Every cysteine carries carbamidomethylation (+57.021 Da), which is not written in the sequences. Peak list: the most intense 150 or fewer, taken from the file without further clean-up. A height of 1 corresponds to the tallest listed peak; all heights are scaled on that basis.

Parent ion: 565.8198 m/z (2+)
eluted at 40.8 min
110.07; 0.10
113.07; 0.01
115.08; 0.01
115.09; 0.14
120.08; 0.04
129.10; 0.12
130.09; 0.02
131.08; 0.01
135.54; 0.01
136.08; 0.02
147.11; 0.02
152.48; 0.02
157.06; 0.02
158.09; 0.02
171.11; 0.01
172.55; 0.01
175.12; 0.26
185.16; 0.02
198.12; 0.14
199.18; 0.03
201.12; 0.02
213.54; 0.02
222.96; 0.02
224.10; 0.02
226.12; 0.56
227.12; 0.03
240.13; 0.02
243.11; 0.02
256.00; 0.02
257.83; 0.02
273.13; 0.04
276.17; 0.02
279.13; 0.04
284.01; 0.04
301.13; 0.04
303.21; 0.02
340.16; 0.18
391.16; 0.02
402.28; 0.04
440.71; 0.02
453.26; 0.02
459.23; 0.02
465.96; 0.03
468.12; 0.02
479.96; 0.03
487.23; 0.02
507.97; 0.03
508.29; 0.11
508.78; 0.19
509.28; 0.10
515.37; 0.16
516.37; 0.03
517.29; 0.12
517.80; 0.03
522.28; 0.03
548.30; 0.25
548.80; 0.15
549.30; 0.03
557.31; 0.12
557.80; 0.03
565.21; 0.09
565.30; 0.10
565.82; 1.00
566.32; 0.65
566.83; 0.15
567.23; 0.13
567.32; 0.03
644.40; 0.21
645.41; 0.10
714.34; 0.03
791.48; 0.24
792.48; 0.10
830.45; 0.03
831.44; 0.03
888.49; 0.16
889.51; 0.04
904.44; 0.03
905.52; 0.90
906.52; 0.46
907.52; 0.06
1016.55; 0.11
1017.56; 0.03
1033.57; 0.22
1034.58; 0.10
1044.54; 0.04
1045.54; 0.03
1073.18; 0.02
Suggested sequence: PQNFELVKR
Posterior probability: 0.99
Elemental formula: C51H83N15O14 | Monoisotopic mass: 1129.6244 Da | Precursor mass error: +0.6 ppm | Matched intensity: 74% | Measured neutral mass: 1129.625 Da
Matched peaks: 120.08 (Imm-F), 158.09 (y1-NH3+), 175.12 (y1+), 198.12 (a2+), 226.12 (b2+), 227.12 (b2+ M+1), 243.11 (QN internal), 303.21 (y2+), 340.16 (b3+), 391.16 (NFE internal), 402.28 (y3+), 453.26 (y7++), 459.23 (a4+), 487.23 (b4+), 508.29 (y8-H2O++), 508.78 (y8-NH3++), 509.28 (y8-NH3++ M+1), 515.37 (y4+), 516.37 (y4+ M+1), 517.29 (y8++), 517.80 (y8++ M+1), 557.31 (precursor-NH3++), 557.80 (precursor-NH3++ M+1), 565.82 (precursor++), 566.32 (precursor++ M+1), 644.40 (y5+), 645.41 (y5+ M+1), 791.48 (y6+), 792.48 (y6+ M+1), 888.49 (y7-NH3+), 905.52 (y7+), 906.52 (y7+ M+1), 907.52 (y7+ M+2), 1016.55 (y8-NH3+), 1017.56 (y8-NH3+ M+1), 1033.57 (y8+)

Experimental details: Species of origin: Homo sapiens. The enzyme used for digestion was trypsin. Fragment ions were generated by HCD.